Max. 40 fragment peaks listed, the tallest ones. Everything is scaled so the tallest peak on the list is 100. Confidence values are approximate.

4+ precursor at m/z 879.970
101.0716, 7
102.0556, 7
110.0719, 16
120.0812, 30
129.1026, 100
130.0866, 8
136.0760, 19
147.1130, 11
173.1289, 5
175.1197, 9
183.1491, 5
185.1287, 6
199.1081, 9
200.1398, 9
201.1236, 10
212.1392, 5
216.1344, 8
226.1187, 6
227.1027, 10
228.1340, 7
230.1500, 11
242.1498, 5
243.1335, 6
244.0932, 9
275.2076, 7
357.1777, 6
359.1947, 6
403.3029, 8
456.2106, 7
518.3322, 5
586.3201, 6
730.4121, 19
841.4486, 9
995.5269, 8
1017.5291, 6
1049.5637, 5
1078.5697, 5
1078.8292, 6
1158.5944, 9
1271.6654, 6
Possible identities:
1) TKENILEEFSKVTEGLVDVILYHQPDDKKK as its M+1 isotope: fairly high, 85%
PTMs: none; Formula: C158H255N39O51; Calculated monoisotopic mass: 3514.8559 Da; Backbone bonds with an ion: 12 of 29; From protein: Heterogeneous nuclear ribonucleoprotein R (HNRNPR, O43390); Protein positions: 258-287; Protein's organism: Homo sapiens
Annotation: 147.1130 is y_1, 275.2076 is y_2, 403.3029 is y_3, 518.3322 is y_4, 730.4121 is y_6, 995.5269 is y_8, 1158.5944 is y_9, 1271.6654 is y_10, 1049.5637 is y_18 2+, 230.1500 is b_2, 359.1947 is b_3, 586.3201 is b_5, 129.1026 is y_1-H2O, 130.0866 is y_1-NH3, 841.4486 is y_7-NH3, 212.1392 is b_2-H2O, 456.2106 is b_4-NH3, 173.1289 is int(VT-CO), 200.1398 is int(NI-CO), 201.1236 is int(VT), 216.1344 is int(SK), 226.1187 is int(QP), 228.1340 is int(NI), 243.1335 is int(LE), 244.0932 is int(EN), 357.1777 is int(ENI), 101.0716 is imm Q, 102.0556 is imm E, 110.0719 is imm H, 120.0812 is imm F, 136.0760 is imm Y

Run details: Derived from Homo sapiens. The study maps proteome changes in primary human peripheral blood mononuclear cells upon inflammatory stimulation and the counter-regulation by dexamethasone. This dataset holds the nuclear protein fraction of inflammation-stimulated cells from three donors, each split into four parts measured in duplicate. Sample details: material: peripheral blood mononuclear cells; treatment: inflammatory stimulation; extract: nuclear proteins; method: Q Exactive LC-MS/MS. Protease: trypsin. Fragmentation was done with HCD.